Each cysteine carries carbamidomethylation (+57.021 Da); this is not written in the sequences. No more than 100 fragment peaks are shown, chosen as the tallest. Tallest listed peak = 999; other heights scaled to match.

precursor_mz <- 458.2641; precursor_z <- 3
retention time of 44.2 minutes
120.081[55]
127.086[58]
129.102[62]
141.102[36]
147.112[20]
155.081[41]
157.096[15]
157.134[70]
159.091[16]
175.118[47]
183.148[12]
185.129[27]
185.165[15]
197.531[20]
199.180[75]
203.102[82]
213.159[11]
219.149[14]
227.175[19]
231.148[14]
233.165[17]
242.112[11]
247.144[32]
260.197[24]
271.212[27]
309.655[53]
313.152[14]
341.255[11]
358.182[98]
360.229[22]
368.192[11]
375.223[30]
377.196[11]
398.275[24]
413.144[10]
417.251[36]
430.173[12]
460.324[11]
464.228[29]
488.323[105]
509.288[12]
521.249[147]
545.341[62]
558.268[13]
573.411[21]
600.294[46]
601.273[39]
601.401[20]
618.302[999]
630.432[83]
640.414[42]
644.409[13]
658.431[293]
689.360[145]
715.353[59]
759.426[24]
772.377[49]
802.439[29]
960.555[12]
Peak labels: y(6) at 618.302, b(6) at 658.431, y(5) at 521.249, b(4) at 488.323, y(7)^2+ at 358.182, a(6) at 630.432, y(7) at 715.353, internal-GP-CO at 127.086, F immonium at 120.081, y(6)^2+ at 309.655, y(8) at 772.377, y(1) at 175.118, y(6)-H2O at 600.294, b(6)-H2O at 640.414, internal-GP at 155.081, y(6)-NH3 at 601.273, internal-VFIG at 417.251, internal-VF at 247.144, y(4) at 464.228, internal-IVF at 360.229, a(5) at 573.411, b(5) at 601.401, internal-IV-CO at 185.165, internal-VF-CO at 219.149, internal-PGSA at 313.152, a(4) at 460.324, internal-IV at 213.159, b(3) at 341.255, internal-PGS at 242.112, y(3) at 377.196
Peptide call: KIVFIGPPGSAMR [firm]
Modified residues: none; Calculated monoisotopic mass: 1371.7697 Da; Precursor error: +0.6 ppm; Explained intensity: 73%; Cleavages seen: 9 of 12; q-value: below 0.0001; Protein match: Biotin carboxylase (SMACR_09567, A0A8S8ZG96); Protein positions: 162-174; Observed mass: 1371.770 Da; Residues whose order the peaks leave open: K1-V3, A11-M12

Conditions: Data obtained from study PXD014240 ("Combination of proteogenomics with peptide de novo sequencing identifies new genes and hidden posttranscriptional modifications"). The analysed material came from Sordaria macrospora. Enzyme: trypsin.